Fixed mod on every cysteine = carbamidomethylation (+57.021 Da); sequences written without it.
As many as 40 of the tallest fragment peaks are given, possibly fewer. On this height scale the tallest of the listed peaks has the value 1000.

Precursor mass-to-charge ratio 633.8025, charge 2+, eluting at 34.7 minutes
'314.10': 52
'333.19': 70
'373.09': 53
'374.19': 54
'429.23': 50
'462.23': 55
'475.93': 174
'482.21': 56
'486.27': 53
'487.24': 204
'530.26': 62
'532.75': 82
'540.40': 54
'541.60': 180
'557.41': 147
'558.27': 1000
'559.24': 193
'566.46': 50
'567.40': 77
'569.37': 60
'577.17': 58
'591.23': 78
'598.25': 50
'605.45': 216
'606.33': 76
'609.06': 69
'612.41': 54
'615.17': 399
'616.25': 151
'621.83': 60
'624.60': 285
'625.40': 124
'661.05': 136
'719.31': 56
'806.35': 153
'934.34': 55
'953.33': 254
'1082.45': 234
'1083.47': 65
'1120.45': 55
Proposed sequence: AIEFSQEEWK
Reliability: almost certain, 99%
Error: -1.9 ppm; Share of listed intensity explained: 33%; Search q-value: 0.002; Measured neutral mass: 1265.590 Da; Stretches of unproven order: none
Fragment assignments: y2 = 333.19 | y3 = 462.23 | y4 = 591.23 | y5 = 719.31 | y6 = 806.35 | y7 = 953.33 | y8 = 1082.45 | y8^2+ = 541.60 | y9^2+ = 598.25 | b3 = 314.10 | b8 = 934.34 | b9 = 1120.45 | y8-H2O^2+ = 532.75 | b5-H2O = 530.26 | parent-H2O^2+ = 624.60 | y8 isotope = 1083.47

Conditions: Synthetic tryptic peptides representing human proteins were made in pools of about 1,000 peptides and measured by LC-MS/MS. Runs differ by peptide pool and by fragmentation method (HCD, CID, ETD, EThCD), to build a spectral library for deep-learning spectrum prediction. Conditions of this sample: run type: standard; material: synthetic tryptic peptide pool. Instrument: Orbitrap Fusion ETD (fragmentation by CID). Fragment masses are of low resolution, good to about 0.5 m/z. The peptides are synthetic standards.